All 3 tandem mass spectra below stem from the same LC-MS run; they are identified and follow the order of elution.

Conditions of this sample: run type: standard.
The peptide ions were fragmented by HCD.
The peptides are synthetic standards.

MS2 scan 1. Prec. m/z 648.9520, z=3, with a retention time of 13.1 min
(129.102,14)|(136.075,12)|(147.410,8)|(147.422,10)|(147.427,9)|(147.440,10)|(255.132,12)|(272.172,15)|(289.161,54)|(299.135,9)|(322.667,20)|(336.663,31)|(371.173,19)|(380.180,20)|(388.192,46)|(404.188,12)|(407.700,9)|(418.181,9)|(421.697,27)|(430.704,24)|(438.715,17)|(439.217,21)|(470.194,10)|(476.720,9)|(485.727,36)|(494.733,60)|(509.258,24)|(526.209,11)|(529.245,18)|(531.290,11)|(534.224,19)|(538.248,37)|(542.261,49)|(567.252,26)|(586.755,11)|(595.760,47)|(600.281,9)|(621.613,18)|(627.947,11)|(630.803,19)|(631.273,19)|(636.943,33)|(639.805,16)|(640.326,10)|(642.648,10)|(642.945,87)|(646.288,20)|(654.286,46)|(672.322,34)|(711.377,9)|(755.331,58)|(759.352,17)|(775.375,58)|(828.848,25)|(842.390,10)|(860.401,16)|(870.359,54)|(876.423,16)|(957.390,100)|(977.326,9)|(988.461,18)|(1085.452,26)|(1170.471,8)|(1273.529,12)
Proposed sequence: GSRHAYSTQSDTSYDNR
Certainty: 99%
Monoisotopic mass: 1943.8358 Da
Bond coverage: 11 of 16
Peak labels:
136.08	immonium Y
255.13	b5^2+
289.16	y2
336.66	b6^2+
371.17	b7-H2O^2+
380.18	b7^2+
404.19	y3
421.70	b8-H2O^2+
430.70	b8^2+
470.19	y8-H2O^2+
485.73	b9-H2O^2+
494.73	b9^2+
509.26	b5
529.25	b10-H2O^2+
534.22	y9-H2O^2+
538.25	b10^2+
567.25	y4
586.76	b11-H2O^2+
595.76	b11^2+
642.95	prec-H2O^3+
646.29	b12^2+
654.29	y5
672.32	b6
755.33	y6
759.35	b7
828.85	b15^2+
842.39	b8-H2O
860.40	b8
870.36	y7
957.39	y8
988.46	b9
1085.45	y9
1273.53	y11

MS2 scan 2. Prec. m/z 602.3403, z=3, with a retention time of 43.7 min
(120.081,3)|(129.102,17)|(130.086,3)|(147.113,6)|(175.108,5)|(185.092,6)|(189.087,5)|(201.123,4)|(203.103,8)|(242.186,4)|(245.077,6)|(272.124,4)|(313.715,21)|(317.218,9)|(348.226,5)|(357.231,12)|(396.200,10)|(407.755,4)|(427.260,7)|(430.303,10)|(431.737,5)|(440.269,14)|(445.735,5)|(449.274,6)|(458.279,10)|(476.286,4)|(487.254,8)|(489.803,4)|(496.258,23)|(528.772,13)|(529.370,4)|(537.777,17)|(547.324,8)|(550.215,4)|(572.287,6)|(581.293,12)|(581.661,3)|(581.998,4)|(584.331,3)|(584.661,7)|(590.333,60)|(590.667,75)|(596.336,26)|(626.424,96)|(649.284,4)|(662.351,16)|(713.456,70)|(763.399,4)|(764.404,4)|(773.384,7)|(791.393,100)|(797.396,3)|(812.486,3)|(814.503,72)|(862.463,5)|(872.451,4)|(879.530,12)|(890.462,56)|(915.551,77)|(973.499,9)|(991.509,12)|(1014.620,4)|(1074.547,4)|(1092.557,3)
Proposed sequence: KLSFADEVTTSPVLGLK
Certainty: 99%
Monoisotopic mass: 1803.9982 Da
Bond coverage: 13 of 16
Peak labels:
120.08	immonium F
129.10	y1-H2O
130.09	y1-NH3
147.11	y1
175.11	TT-CO internal
185.09	SP internal
189.09	TS internal
201.12	LS internal
203.10	TT internal
242.19	b2
245.08	DE internal
313.72	y6^2+
317.22	y3
348.23	y7-H2O^2+
357.23	y7^2+
396.20	b7^2+
407.76	y8^2+
430.30	y4
445.74	b8^2+
449.27	y9-H2O^2+
458.28	y9^2+
476.29	b4
487.25	b9-H2O^2+
496.26	b9^2+
529.37	y5
537.78	b10-H2O^2+
547.32	b5
581.29	b11-H2O^2+
596.34	prec-H2O^3+
626.42	y6
662.35	b6
713.46	y7
763.40	a7
764.40	b15-H2O^2+
773.38	b7-H2O
791.39	b7
814.50	y8
862.46	a8
872.45	b8-H2O
890.46	b8
915.55	y9
973.50	b9-H2O
991.51	b9
1014.62	y10
1074.55	b10-H2O
1092.56	b10

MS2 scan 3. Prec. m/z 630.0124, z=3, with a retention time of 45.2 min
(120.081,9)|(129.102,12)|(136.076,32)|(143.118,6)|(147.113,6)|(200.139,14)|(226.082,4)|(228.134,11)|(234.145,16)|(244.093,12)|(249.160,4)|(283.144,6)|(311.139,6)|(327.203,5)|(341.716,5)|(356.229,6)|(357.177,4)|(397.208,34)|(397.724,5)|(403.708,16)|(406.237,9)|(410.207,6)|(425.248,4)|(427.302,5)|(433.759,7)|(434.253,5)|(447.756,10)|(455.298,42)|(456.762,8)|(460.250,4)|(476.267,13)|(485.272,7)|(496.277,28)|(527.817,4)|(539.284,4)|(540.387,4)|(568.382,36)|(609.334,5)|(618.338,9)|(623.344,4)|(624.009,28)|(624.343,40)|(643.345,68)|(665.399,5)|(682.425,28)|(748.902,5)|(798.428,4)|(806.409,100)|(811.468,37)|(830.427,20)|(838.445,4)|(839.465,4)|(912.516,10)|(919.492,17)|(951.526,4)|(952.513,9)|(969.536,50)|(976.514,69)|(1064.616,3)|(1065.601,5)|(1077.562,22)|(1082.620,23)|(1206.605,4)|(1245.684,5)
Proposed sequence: KGGLVINETGLYFVYSK
Certainty: 99%
Monoisotopic mass: 1887.0142 Da
Bond coverage: 13 of 16
Peak labels:
120.08	immonium F
129.10	y1-H2O
136.08	immonium Y
147.11	y1
200.14	IN-CO internal
226.08	NE-H2O internal
228.13	IN internal
234.15	y2
244.09	NE internal
283.14	YF-CO internal
311.14	YF internal
327.20	VIN internal
341.72	b7^2+
356.23	b4
357.18	INE internal
397.21	y3
397.72	b8-NH3^2+
403.71	y6^2+
406.24	b8^2+
410.21	YFV internal
427.30	a5
447.76	b9-H2O^2+
455.30	b5
456.76	b9^2+
460.25	y7^2+
476.27	b10-H2O^2+
485.27	b10^2+
496.28	y4
539.28	y9^2+
540.39	a6
568.38	b6
623.34	b12^2+
624.01	prec-H2O^3+
624.34	prec-H2O^3+ M+1
643.35	y5
665.40	b7-NH3
682.43	b7
806.41	y6
811.47	b8
912.52	b9
919.49	y7
951.53	b10-H2O
952.51	b10-NH3
969.54	b10
976.51	y8
1064.62	b11-H2O
1065.60	b11-NH3
1077.56	y9
1082.62	b11
1206.61	y10
1245.68	b12